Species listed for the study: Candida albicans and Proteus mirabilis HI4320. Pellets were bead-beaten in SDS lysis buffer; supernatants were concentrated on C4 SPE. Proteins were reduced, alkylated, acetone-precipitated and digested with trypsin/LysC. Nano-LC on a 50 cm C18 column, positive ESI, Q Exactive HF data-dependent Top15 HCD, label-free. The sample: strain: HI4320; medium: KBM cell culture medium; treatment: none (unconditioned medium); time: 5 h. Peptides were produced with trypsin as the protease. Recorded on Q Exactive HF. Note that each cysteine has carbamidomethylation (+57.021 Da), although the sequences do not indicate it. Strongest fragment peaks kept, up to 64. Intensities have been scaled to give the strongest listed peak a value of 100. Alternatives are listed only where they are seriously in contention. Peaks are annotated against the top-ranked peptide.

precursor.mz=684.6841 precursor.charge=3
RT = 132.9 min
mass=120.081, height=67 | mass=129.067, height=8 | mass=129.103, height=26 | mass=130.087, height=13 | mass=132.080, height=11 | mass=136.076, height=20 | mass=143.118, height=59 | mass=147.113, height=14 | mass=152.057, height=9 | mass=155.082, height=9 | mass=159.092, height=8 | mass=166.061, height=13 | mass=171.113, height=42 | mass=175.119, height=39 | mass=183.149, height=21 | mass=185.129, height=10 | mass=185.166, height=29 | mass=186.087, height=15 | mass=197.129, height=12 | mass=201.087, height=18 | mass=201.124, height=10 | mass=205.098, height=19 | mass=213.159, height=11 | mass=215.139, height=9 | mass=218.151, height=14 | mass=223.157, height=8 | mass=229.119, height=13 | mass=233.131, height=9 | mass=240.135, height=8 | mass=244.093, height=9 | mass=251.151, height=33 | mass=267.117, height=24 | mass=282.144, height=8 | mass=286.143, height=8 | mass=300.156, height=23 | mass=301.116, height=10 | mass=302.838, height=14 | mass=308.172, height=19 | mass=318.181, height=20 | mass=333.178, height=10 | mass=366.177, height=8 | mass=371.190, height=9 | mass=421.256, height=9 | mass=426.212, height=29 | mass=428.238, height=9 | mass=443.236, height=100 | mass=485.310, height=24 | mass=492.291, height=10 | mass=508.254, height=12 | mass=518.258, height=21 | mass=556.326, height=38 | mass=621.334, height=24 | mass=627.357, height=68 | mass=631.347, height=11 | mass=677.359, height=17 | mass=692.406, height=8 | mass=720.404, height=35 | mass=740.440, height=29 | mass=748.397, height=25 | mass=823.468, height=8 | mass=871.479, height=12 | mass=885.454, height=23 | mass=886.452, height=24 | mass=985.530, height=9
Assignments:
ion	m/z
y1+ +R	175.119
y4+ +PGN	443.236
y5+ +L	556.326
y6+ +A	627.357
y7+ +I	740.440
y8+ +M	871.479
b2+ +IH	251.151
b3+ +G	308.172
b4+ +L	421.256
b5+ +A	492.291
b6+ +E	621.334
b7+ +V	720.404
y4-NH3+	426.212
a2+	223.157
a7+	692.406
int(AEV-H2O)	282.144
int(AEV)	300.156
int(GLAE)	371.190
Leading candidate: IHGLAEVM[Oxidation]QGEMIALPGNR 0.95
Precursor error: +0.6 ppm
Share of listed intensity explained: 39%
Cleavages seen: 12 of 18
Protein match: ATP synthase subunit alpha (atpA, B4F0E5)
Position in protein: 41-59
Neutral mass: 2051.030 Da
Further peaks fit a co-eluting peptide: FGIVEGLM[Oxidation]TTVHATTATQR/3 at m/z 683.69, with b2+ 205.098, b3+ 318.181, y6+ 677.359, y7+ 748.397, y8+ 885.454